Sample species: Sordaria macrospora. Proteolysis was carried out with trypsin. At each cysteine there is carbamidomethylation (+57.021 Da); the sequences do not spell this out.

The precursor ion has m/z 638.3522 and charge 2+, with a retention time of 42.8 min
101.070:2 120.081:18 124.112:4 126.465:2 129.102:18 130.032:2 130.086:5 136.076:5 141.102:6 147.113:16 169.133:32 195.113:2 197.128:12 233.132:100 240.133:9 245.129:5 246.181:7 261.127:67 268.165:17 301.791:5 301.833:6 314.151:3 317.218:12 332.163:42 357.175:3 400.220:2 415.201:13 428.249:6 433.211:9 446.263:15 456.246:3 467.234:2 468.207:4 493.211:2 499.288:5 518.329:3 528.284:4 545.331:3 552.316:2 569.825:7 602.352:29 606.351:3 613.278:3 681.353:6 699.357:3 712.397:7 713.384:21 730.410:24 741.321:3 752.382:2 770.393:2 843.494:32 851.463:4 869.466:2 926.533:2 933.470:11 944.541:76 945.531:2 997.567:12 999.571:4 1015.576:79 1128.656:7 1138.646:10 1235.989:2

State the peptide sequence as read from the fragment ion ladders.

Precursor (2+) at m/z 638.3522: neutral mass 1274.690 Da.

y ladder as read from the C-terminus, with water plus a proton (19.018) as the base:
y1 147.113: +128.095 = K
y2 246.181: +99.068 = V
y3 317.218: +71.037 = A
y4 446.263: +129.045 = E
y5 545.331: +99.068 = V
y6 602.352: +57.021 = G
y7 730.410: +128.058 = Q
y8 843.494: +113.084 = L/I
y9 944.541: +101.047 = T
y10 1015.576: +71.035 = A
y11 1128.656: +113.080 = L/I
From the final y ion to the whole peptide (MH+): 147.04 = M(+15.99)

For the b series, read from the N-terminus and start from a proton (1.007):
b2 261.127: +260.120 = a gap that fits L/I + M(+15.99), or P + Y (order open)
b3 332.163: +71.036 = A
b4 433.211: +101.048 = T

The peptide comes out as M(+15.99)LATLQGVEAVK, calculated mass 1274.690 Da. These steps cannot tell L from I.

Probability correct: 0.99
Ion assignments:
101.070 → imm. Q
129.102 → y1-18
130.086 → y1-17
147.113 → y1
197.128 → b2-64
233.132 → a2
246.181 → y2
261.127 → b2
268.165 → b3-64
314.151 → b3-18
317.218 → y3
332.163 → b3
357.175 → int. GVEA
400.220 → int. TLQG
415.201 → b4-18
428.249 → y4-18
433.211 → b4
446.263 → y4
499.288 → y10-18^2+
528.284 → b5-18
545.331 → y5
602.352 → y6
606.351 → precursor-64^2+
712.397 → y7-18
713.384 → y7-17
730.410 → y7
843.494 → y8
926.533 → y9-18
944.541 → y9
997.567 → y10-18
1015.576 → y10
1128.656 → y11